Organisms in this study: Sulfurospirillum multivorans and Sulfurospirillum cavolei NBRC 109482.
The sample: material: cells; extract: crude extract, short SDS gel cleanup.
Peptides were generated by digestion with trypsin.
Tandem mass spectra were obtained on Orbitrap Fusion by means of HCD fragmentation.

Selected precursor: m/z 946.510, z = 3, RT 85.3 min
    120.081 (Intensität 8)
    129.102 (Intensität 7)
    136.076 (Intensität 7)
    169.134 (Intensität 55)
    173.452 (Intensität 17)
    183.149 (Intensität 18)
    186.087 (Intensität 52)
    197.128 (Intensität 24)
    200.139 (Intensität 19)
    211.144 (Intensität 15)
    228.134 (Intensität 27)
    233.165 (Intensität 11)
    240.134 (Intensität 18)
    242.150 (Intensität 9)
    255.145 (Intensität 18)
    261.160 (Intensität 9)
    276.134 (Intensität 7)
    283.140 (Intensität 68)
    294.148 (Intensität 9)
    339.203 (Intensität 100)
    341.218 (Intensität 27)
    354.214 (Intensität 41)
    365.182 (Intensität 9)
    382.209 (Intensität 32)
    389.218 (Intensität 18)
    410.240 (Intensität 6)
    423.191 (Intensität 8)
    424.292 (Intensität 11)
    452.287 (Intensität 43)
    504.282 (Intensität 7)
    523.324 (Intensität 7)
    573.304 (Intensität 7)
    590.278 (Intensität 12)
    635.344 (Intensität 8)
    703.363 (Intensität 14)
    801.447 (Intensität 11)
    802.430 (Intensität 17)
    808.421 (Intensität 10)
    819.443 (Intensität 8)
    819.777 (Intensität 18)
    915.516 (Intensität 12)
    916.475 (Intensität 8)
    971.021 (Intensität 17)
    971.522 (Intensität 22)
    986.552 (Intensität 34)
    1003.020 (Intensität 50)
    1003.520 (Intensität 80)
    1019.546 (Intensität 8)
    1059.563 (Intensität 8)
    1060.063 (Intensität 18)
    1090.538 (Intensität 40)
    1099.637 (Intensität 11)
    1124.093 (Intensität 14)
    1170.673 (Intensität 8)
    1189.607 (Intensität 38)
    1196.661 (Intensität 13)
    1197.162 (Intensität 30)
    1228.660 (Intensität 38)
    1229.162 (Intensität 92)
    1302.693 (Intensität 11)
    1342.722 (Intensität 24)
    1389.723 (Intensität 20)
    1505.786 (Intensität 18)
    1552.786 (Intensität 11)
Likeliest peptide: ANPVPIQIPIGAEENFKGVIDLVEM[+15.9949]K
Posterior probability: 90%
Elemental formula: C128H209N31O39S; Matched intensity: 55%; Cleavages seen: 9 of 25; Species: Sulfurospirillum multivorans; Observed mass: 2836.508 Da; Stretches of unproven order: A1-N2, P5-Q7, P9-K17, G18-D21, L22-V23, M25-K26
Interpreted peaks: 120.081 -> F immonium; 129.102 -> y1-H2O; 186.087 -> b2; 242.150 -> int. IGA; 255.145 -> a3; 283.140 -> b3; 294.148 -> y2; 339.203 -> int. PIQ; 354.214 -> a4; 365.182 -> b4-NH3; 382.209 -> b4; 423.191 -> y3; 452.287 -> int. PIQI; 635.344 -> y5; 971.021 -> y18-CH4SO++; 971.522 -> y18-CH4SO++ 13C; 1003.020 -> y18++; 1003.520 -> y18++ 13C; 1019.546 -> y9; 1059.563 -> y19++; 1060.063 -> y19++ 13C; 1196.661 -> y22-CH4SO++; 1197.162 -> y22-CH4SO++ 13C; 1228.660 -> y22++; 1229.162 -> y22++ 13C
Likely also present: IFQYGDAIAIVLAENEK, 2+, precursor 947.50. Ions: 261.160 -> b2; 389.218 -> b3; 590.278 -> y5; 703.363 -> y6; 802.430 -> y7; 915.516 -> y8; 986.552 -> y9; 1099.637 -> y10; 1170.673 -> y11; 1342.722 -> y13; 1505.786 -> y14